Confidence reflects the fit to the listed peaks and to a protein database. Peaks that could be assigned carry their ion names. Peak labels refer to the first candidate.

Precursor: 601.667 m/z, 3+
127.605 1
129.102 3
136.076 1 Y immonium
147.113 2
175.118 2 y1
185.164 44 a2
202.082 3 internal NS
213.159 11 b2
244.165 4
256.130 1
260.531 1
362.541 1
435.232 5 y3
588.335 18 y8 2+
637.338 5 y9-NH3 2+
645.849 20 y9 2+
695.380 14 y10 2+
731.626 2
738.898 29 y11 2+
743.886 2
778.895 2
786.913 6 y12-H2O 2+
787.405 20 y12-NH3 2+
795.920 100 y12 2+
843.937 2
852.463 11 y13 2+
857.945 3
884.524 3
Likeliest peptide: VINSVDIK(gg)QTRPYR, 99%
PTMs: a diglycine remnant of ubiquitin on K8 | Chemical formula: C78H131N25O24 | Share of listed intensity explained: 92% | Cleavages seen: 8 of 13 | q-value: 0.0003 | From protein: WD repeat-containing protein 1 (Wdr1, O88342) | Organism: Mus musculus | Precursor neutral mass: 1801.979 Da

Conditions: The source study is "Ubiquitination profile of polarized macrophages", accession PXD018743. Organism(s): Mus musculus. The sample: material: macrophages; treatment: lipopolysaccharide; extract: K-ε-GG ubiquitin remnant peptide enrichment. Cleavage enzyme: trypsin. Instrument and fragmentation method: Q Exactive, HCD.